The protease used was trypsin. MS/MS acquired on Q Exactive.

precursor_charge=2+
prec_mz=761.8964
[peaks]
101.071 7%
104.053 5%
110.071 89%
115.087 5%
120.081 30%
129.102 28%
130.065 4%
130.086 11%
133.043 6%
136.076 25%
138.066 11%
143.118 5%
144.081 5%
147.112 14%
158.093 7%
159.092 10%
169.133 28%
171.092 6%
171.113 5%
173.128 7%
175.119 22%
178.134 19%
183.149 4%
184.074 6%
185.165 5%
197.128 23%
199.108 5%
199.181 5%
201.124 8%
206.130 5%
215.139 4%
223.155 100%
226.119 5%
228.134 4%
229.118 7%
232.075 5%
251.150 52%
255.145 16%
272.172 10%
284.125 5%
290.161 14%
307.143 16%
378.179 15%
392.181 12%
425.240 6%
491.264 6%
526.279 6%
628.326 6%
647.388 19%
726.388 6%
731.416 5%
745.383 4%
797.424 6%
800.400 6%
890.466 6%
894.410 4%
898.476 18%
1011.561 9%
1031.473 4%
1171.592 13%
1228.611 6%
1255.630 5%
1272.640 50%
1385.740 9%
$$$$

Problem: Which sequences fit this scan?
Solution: {"HITC[Carbamidomethyl]LTATVFFGR": "very high"}

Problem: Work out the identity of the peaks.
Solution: 223.155: a2+ | 110.071: immonium H | 251.150: b2+ | 1272.640: y11+ | 120.081: immonium F | 197.128: IT-H2O internal | 175.119: y1+ | 898.476: y8+ | 1171.592: y10+ | 1011.561: y9+ | 201.124: TV internal | 158.093: y1-NH3+ | 173.128: TV-CO internal | 526.279: y4+ | 797.424: y7+ | 726.388: y6+ | 133.043: immonium C(cam) | 215.139: IT internal

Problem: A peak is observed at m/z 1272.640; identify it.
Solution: What appears at m/z 1272.640 is y11+, namely the last 11 residues (TCLTATVFFGR), charge 1+.

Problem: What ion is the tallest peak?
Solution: The peak at m/z 223.155 belongs to a2+, i.e. the first 2 residues (HI), charge 1+, minus CO.

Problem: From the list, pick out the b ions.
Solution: b2.